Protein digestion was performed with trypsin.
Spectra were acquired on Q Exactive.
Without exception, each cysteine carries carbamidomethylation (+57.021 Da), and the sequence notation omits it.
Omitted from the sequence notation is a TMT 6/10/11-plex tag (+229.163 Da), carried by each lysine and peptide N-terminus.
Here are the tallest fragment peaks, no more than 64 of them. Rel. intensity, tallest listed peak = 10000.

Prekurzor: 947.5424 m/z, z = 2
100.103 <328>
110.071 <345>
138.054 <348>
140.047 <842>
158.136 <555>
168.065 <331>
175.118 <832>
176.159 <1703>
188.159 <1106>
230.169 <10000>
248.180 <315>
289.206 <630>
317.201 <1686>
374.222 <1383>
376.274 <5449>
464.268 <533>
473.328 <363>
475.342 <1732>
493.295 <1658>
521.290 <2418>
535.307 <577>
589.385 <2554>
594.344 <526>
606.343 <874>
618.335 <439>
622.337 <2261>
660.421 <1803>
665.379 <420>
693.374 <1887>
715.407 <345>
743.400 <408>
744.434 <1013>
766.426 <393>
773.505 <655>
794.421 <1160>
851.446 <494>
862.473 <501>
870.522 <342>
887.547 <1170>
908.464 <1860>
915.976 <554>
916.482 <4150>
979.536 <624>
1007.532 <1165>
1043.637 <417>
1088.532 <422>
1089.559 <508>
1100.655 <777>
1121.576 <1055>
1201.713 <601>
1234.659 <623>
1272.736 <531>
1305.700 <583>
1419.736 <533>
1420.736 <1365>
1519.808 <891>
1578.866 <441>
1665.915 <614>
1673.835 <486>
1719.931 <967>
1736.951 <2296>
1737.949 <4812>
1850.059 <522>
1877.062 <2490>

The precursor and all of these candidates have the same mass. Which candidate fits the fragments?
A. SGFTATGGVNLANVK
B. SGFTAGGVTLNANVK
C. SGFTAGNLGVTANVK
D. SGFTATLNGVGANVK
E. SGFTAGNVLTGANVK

A
The b and y ions that match come to 23 for A, 16 for B, 14 for C, 16 for D and 14 for E.

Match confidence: near certain
Peak identities: 376.274 (y1); 475.342 (y2); 589.385 (y3); 660.421 (y4); 773.505 (y5); 887.547 (y6); 1043.637 (y8); 1100.655 (y9); 1201.713 (y10); 1272.736 (y11); 317.201 (b1); 374.222 (b2); 521.290 (b3); 622.337 (b4); 693.374 (b5); 794.421 (b6); 851.446 (b7); 908.464 (b8); 1007.532 (b9); 1121.576 (b10); 1234.659 (b11); 1305.700 (b12); 1419.736 (b13); 870.522 (y6-NH3); 289.206 (a1); 493.295 (a3); 594.344 (a4); 665.379 (a5); 766.426 (a6); 979.536 (a9); 230.169 (cleaved tag)